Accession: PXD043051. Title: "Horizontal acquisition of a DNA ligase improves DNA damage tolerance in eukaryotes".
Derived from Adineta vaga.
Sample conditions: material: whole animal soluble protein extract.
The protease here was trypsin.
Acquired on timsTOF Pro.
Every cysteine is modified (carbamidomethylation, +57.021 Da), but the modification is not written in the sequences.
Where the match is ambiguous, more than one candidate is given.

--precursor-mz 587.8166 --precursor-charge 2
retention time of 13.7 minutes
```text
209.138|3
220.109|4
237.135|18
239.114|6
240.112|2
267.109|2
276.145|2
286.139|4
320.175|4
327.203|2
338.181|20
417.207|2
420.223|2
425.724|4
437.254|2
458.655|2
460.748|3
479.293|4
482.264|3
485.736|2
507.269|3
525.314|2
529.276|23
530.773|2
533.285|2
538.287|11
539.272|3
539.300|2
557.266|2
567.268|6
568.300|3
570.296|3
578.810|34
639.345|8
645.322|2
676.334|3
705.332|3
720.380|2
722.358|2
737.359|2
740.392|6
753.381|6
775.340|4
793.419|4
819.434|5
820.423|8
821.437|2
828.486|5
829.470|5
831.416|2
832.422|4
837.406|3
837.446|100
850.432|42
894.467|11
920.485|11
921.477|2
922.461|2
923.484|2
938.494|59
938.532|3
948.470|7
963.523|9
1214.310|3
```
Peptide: VHTPTTTVYR 0.99
PTMs: none; Precursor mass error: +3.8 ppm; Cleavages seen: 7 of 9; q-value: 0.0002; Order taken from the database: Y9-R10
Labelled peaks:
```text
209.138|3 "a2"
220.109|4 "?"
237.135|18 "b2"
239.114|6 "internal HT"
240.112|2 "?"
267.109|2 "?"
276.145|2 "?"
286.139|4 "?"
320.175|4 "y5²⁺"
327.203|2 "?"
338.181|20 "b3"
417.207|2 "?"
420.223|2 "y3-NH3"
425.724|4 "?"
437.254|2 "y3"
458.655|2 "?"
460.748|3 "y8-H2O²⁺"
479.293|4 "?"
482.264|3 "?"
485.736|2 "?"
507.269|3 "?"
525.314|2 "?"
529.276|23 "y9-H2O²⁺"
530.773|2 "?"
533.285|2 "?"
538.287|11 "y9²⁺"
539.272|3 "?"
539.300|2 "?"
557.266|2 "?"
567.268|6 "?"
568.300|3 "?"
570.296|3 "?"
578.810|34 "parent-H2O²⁺"
639.345|8 "y5"
645.322|2 "?"
676.334|3 "?"
705.332|3 "?"
720.380|2 "b7-H2O"
722.358|2 "?"
737.359|2 "?"
740.392|6 "y6"
753.381|6 "?"
775.340|4 "?"
793.419|4 "?"
819.434|5 "b8-H2O"
820.423|8 "y7-NH3"
821.437|2 "?"
828.486|5 "?"
829.470|5 "?"
831.416|2 "?"
832.422|4 "?"
837.406|3 "?"
837.446|100 "b8"
850.432|42 "?"
894.467|11 "?"
920.485|11 "y8-H2O"
921.477|2 "y8-NH3"
922.461|2 "?"
923.484|2 "?"
938.494|59 "y8"
938.532|3 "?"
948.470|7 "?"
963.523|9 "?"
1214.310|3 "?"
```